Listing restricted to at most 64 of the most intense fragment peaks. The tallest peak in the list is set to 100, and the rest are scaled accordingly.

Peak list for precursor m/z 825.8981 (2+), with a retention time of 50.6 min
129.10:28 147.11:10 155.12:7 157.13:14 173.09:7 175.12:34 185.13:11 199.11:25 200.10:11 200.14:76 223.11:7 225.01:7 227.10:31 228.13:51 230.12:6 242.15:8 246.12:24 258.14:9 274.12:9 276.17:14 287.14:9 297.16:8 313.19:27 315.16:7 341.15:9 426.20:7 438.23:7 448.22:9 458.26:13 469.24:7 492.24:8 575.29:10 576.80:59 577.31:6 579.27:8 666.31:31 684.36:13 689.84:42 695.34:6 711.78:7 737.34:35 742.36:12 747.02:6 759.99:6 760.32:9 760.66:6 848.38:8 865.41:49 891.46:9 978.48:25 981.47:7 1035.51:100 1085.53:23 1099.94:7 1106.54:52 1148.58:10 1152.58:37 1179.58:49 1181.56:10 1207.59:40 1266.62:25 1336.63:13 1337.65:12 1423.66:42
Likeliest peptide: NLSETAGLQASSSETR
Estimated confidence: 99%
PTMs: none
Formula: C65H111N21O29
Precursor mass error: -2.4 ppm
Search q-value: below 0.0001
Protein match: ATP synthase subunit C lysine N-methyltransferase (Atpsckmt, Q9D1Z3)
Protein's organism: Mus musculus
What each peak is: TA internal 173.09 | y1+ 175.12 | QA internal 200.10 | a2+ 200.14 | b2+ 228.13 | TAG internal 230.12 | LQ internal 242.15 | y2+ 276.17 | QAS internal 287.14 | b3-H2O+ 297.16 | LQA internal 313.19 | b3+ 315.16 | b4-H2O+ 426.20 | y4+ 492.24 | y5+ 579.27 | y6+ 666.31 | y7+ 737.34 | y8-NH3+ 848.38 | y8+ 865.41 | y9+ 978.48 | y10+ 1035.51 | y11+ 1106.54 | y12+ 1207.59 | y13+ 1336.63 | y14+ 1423.66

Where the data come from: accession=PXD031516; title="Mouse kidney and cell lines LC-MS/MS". Sample source (organism): Mus musculus. Conditions of this sample: genotype: wild type. The digestion used trypsin. MS2 fragmentation method: HCD.